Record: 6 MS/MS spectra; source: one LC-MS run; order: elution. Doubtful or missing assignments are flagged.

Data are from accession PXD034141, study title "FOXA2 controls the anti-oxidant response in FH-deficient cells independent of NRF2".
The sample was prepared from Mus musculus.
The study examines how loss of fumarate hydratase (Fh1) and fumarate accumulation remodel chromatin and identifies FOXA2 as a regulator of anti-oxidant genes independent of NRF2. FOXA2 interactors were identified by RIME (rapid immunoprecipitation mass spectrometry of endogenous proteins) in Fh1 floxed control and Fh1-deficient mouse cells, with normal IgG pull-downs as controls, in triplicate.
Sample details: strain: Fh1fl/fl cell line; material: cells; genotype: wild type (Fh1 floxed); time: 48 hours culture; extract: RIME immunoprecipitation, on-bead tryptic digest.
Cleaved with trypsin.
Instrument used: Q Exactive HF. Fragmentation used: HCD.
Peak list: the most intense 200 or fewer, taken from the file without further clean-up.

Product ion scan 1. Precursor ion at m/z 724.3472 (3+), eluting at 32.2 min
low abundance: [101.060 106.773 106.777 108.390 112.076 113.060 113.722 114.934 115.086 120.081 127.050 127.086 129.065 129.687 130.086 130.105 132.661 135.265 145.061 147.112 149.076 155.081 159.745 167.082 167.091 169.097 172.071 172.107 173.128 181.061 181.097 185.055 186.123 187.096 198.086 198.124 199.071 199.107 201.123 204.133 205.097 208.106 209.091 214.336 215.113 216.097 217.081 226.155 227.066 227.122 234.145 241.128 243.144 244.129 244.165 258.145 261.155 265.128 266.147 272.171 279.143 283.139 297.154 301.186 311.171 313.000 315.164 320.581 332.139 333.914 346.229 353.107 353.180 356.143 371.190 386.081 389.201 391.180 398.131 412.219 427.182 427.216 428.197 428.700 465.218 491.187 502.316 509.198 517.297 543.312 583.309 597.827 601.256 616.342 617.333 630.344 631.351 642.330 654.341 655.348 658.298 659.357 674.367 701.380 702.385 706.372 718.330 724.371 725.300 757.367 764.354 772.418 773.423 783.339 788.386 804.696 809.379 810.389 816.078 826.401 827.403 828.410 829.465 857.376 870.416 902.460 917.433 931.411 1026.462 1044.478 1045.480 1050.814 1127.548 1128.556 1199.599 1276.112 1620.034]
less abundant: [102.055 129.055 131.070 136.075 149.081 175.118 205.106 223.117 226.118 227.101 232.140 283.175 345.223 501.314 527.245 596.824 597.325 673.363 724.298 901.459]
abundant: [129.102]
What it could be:
- SSPKEEVASEPEEAASPTTPK, probable, 90%
Calculated monoisotopic mass: 2170.0277 Da | Protein match: Nucleolar protein 56 (Nop56, Q9D6Z1) | Location: 528-548 | Species: Mus musculus | Observed mass: 2170.020 Da | Residues the ladder does not order: S1-E6, S9-E10, P11-E12, P17-T19
Fragment assignments: 102.055 [immonium E], 129.102 [y1-H2O+], 130.086 [y1-NH3+], 130.105 [y1-H2O+ isotope], 147.112 [y1+], 226.155 [y2-H2O+], 244.129 [a3+], 244.165 [y2+], 543.312 [y5+], 630.344 [y6+], 631.351 [y6+ isotope], 658.298 [b6+], 701.380 [y7+], 702.385 [y7+ isotope], 757.367 [b7+], 772.418 [y8+], 773.423 [y8+ isotope], 828.410 [b8+], 901.459 [y9+], 902.460 [y9+ isotope], 1026.462 [b10-H2O+], 1044.478 [b10+], 1045.480 [b10+ isotope], 1127.548 [y11+], 1128.556 [y11+ isotope]

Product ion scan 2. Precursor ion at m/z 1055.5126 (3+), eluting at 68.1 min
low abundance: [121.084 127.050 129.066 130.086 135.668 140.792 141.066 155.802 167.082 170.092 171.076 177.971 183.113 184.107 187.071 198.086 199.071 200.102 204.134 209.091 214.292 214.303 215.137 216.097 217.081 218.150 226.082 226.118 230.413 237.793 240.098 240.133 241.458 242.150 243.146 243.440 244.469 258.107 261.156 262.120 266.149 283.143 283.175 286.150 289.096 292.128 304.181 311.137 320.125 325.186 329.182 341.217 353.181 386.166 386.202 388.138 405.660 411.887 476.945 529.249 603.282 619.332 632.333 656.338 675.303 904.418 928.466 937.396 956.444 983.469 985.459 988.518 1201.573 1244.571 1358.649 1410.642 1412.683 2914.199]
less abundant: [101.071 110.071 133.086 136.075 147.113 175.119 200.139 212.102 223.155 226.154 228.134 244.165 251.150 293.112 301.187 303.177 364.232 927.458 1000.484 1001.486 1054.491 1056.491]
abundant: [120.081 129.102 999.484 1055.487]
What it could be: unknown
Observed mass: 3163.516 Da

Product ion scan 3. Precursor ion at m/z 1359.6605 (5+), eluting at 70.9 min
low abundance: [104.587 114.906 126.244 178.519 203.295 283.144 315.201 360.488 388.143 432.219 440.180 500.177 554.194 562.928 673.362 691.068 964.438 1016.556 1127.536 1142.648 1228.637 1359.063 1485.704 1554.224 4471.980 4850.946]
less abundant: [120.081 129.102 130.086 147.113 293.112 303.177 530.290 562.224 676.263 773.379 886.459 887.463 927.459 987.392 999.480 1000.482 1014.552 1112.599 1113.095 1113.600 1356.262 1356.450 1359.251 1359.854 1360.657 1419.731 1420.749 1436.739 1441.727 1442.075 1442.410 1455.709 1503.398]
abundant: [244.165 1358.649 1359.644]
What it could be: none found
Observed mass: 6793.266 Da

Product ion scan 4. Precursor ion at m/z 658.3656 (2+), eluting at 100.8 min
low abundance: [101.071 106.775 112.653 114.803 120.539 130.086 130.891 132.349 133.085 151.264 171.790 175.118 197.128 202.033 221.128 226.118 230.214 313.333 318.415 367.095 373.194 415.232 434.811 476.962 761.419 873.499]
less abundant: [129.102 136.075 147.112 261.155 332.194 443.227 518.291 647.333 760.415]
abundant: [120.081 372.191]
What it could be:
- [Gln->pyro-Glu]-QLFALLESVANK, confident, 99%
Calculated monoisotopic mass: 1314.7184 Da | Protein match: Midasin (Mdn1, A2ANY6) | Location: 2617-2628 | Species: Mus musculus | Observed mass: 1314.717 Da | Residues the ladder does not order: Q1-F3, S8-V9
Fragment assignments: 101.071 [immonium Q], 120.081 [immonium F], 129.102 [y1-H2O+], 130.086 [y1-NH3+], 147.112 [y1+], 197.128 [a2+], 261.155 [y2+], 332.194 [y3+], 372.191 [b3+], 373.194 [b3+ isotope], 415.232 [a4+], 443.227 [b4+], 518.291 [y5+], 647.333 [y6+], 760.415 [y7+], 761.419 [y7+ isotope], 873.499 [y8+]

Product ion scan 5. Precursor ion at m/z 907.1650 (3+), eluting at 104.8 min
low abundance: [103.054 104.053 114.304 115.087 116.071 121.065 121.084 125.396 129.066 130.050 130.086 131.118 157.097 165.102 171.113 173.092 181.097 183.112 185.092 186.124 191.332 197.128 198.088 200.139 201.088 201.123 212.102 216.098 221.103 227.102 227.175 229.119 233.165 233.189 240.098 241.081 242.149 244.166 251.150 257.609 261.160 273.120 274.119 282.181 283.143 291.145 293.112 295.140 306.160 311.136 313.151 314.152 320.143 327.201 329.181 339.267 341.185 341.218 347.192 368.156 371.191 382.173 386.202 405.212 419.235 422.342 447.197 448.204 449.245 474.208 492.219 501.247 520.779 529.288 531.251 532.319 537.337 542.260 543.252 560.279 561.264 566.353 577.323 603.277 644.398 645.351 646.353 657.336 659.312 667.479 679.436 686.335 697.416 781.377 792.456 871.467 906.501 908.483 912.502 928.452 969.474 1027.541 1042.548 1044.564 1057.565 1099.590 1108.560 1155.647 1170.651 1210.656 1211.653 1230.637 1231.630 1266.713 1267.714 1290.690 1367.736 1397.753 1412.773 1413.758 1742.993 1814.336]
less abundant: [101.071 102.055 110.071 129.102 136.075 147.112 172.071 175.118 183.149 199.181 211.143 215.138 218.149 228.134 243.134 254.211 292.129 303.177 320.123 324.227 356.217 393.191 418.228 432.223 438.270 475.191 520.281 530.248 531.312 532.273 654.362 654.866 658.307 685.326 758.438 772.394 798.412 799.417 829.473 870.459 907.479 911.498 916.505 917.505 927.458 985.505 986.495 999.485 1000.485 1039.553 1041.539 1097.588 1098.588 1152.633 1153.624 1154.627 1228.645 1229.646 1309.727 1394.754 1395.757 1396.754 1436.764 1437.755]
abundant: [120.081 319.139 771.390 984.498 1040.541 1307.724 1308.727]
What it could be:
- QPEHPLILELLEPLLNVIQHSMR, confident, 99%
Calculated monoisotopic mass: 2718.4891 Da | Protein match: Myb-binding protein 1A (Mybbp1a, Q7TPV4) | Location: 838-860 | Species: Mus musculus | Observed mass: 2718.473 Da | Residues the ladder does not order: Q1-H4, L6-E9, P13-L14
Fragment assignments: 101.071 [a1+], 102.055 [immonium E], 104.053 [immonium M], 110.071 [immonium H], 175.118 [y1+], 183.149 [internal PL-CO], 199.181 [internal LI-CO], 200.139 [internal LN-CO], 211.143 [internal PL], 215.138 [internal LE-CO], 227.102 [internal PE], 227.175 [internal LI], 228.134 [internal LN], 242.149 [internal IQ], 243.134 [internal LE], 295.140 [b5++], 306.160 [y2+], 324.227 [internal PLI], 327.201 [internal LNV], 341.218 [internal LLN], 356.217 [internal ILE], 386.202 [y6++], 393.191 [y3+], 438.270 [internal PLLN], 474.208 [b4-H2O+], 475.191 [b4-NH3+], 492.219 [b4+], 520.281 [b9-H2O++], 520.779 [b9-H2O++ isotope], 529.288 [b9++], 530.248 [y4+], 531.251 [y4+ isotope], 537.337 [internal PLLNV], 566.353 [internal PLILE], 654.362 [y11++], 654.866 [y11++ isotope], 658.307 [y5+], 659.312 [y5+ isotope], 679.436 [internal PLILEL], 685.326 [b6-NH3+], 686.335 [b6-NH3+ isotope], 771.390 [y6+], 772.394 [y6+ isotope], 798.412 [b7-NH3+], 799.417 [b7-NH3+ isotope], 870.459 [y7+], 871.467 [y7+ isotope], 911.498 [b8-NH3+], 912.502 [b8-NH3+ isotope], 984.498 [y8+], 985.505 [y8+ isotope], 1039.553 [b9-H2O+], 1040.541 [b9-NH3+], 1041.539 [b9-NH3+ isotope], 1042.548 [b9-NH3+ 2nd isotope], 1057.565 [b9+], 1097.588 [y9+], 1098.588 [y9+ isotope], 1099.590 [y9+ 2nd isotope], 1152.633 [b10-H2O+], 1153.624 [b10-NH3+], 1154.627 [b10-NH3+ isotope], 1155.647 [b20-NH3++], 1170.651 [b10+], 1266.713 [b11-NH3+], 1267.714 [b11-NH3+ isotope], 1290.690 [y11-NH3+], 1307.724 [y11+], 1308.727 [y11+ isotope], 1309.727 [y11+ 2nd isotope], 1394.754 [b12-H2O+], 1395.757 [b12-NH3+], 1396.754 [b12-NH3+ isotope], 1397.753 [b12-NH3+ 2nd isotope], 1412.773 [b12+], 1436.764 [y12+], 1437.755 [y12+ isotope]

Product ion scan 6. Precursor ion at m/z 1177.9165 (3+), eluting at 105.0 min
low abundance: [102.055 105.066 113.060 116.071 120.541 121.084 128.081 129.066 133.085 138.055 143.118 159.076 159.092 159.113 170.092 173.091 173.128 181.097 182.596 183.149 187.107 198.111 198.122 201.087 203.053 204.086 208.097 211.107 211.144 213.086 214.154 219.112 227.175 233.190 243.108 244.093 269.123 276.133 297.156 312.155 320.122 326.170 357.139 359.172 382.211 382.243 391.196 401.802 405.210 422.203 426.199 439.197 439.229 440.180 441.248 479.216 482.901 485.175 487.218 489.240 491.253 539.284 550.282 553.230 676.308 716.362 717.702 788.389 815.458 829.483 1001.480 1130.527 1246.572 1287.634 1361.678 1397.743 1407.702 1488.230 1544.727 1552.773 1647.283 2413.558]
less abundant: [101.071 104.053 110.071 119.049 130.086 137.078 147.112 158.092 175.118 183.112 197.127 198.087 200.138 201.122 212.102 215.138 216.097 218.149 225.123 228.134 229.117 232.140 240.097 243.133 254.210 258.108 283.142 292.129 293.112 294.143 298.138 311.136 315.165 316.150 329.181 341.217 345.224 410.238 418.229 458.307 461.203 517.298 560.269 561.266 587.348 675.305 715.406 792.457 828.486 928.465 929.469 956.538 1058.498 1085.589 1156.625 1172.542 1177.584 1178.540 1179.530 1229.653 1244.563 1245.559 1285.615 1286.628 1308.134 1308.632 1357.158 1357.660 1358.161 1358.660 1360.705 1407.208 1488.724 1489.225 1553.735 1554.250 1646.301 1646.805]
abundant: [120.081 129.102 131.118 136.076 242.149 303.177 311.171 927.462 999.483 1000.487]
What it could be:
- LQSVEYVVFDEADRLFEMGFAEQLQEIIGR, confident, 99%
Calculated monoisotopic mass: 3530.7392 Da | Protein match: ATP-dependent RNA helicase DDX54 (Ddx54, Q8K4L0) | Location: 237-266 | Species: Mus musculus | Observed mass: 3530.728 Da | Residues the ladder does not order: L1-Q2, V4-E5, Y6-V7, V8-M18, G19-F20
Fragment assignments: 101.071 [immonium Q], 102.055 [immonium E], 104.053 [immonium M], 120.081 [immonium F], 121.084 [immonium F isotope], 136.076 [immonium Y], 137.078 [immonium Y isotope], 158.092 [y1-NH3+], 175.118 [y1+], 214.154 [a2+], 225.123 [b2-NH3+], 232.140 [y2+], 242.149 [b2+], 276.133 [internal GFA], 297.156 [internal QSV-H2O], 298.138 [internal SVE-H2O], 311.171 [b3-H2O+], 312.155 [b3-NH3+], 315.165 [internal QSV], 316.150 [internal SVE], 329.181 [b3+], 345.224 [y3+], 410.238 [b4-H2O+], 458.307 [y4+], 539.284 [b5-H2O+], 587.348 [y5+], 715.406 [y6+], 828.486 [y7+], 829.483 [y7+ isotope], 956.538 [y8+], 1085.589 [y9+], 1156.625 [y10+], 1357.158 [y23++], 1357.660 [y23++ isotope], 1358.161 [y23++ 2nd isotope], 1358.660 [y23++ 3rd isotope], 1360.705 [y12+], 1488.230 [y25++], 1488.724 [y25++ isotope], 1489.225 [y25++ 2nd isotope]